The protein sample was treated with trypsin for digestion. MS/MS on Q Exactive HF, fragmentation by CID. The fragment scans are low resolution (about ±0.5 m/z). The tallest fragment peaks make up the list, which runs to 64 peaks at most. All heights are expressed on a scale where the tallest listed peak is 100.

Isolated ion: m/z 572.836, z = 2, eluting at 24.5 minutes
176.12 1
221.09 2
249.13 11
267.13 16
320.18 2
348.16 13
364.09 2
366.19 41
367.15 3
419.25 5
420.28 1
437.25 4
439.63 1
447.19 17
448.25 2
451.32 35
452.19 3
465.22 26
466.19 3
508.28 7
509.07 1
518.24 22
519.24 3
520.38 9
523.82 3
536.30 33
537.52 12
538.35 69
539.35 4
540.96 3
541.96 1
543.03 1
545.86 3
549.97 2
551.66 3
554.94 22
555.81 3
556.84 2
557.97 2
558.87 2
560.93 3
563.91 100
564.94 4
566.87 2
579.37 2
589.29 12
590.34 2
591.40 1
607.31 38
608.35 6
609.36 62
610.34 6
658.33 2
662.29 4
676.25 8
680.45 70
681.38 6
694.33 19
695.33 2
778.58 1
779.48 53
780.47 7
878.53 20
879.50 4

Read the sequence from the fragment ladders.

Precursor neutral mass is 1143.657 Da (m/z 572.836, charge state 2+).

We read the y series from the C-terminus, starting from water plus a proton (19.018):
y1 451.32: +432.30 = K(+304.21)
y2 538.35: +87.03 = S
y3 609.36: +71.01 = A
y4 680.45: +71.09 = A
y5 779.48: +99.03 = V
y6 878.53: +99.05 = V
Beyond the last y ion, up to the whole peptide (MH+): 266.13 = maybe E + H; order not shown

b-ion series, N-terminus onward, starting at 1.007 (a proton):
b2 267.13: +266.12 = maybe E + H; order not shown
b3 366.19: +99.06 = V
b4 465.22: +99.03 = V
b5 536.30: +71.08 = A
b6 607.31: +71.01 = A
b7 694.33: +87.02 = S
Remainder from the last b ion to MH+ minus water: 432.32 = K(+304.21)

So far the sequence reads [266.12 Da]VVAASK(tmtpro), with masses in place of the unread parts.

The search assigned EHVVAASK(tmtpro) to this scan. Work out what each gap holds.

- EH: calculated 266.102, observed 266.12
Calculated mass 1143.657 Da; observed 1143.657 Da.

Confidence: 99%
Identified fragments:
mz,ion
249.13,b2-18
267.13,b2
348.16,b3-18
366.19,b3
367.15,b3 isotope
437.25,a4
447.19,b4-18
448.25,b4-18 isotope
451.32,y1
452.19,y1 isotope
465.22,b4
466.19,b4 isotope
518.24,b5-18
519.24,b5-18 isotope
520.38,y2-18
536.30,b5
538.35,y2
539.35,y2 isotope
563.91,p-18^2
589.29,b6-18
590.34,b6-18 isotope
607.31,b6
608.35,b6 isotope
609.36,y3
610.34,y3 isotope
676.25,b7-18
680.45,y4
681.38,y4 isotope
694.33,b7
695.33,b7 isotope
779.48,y5
780.47,y5 isotope
878.53,y6
879.50,y6 isotope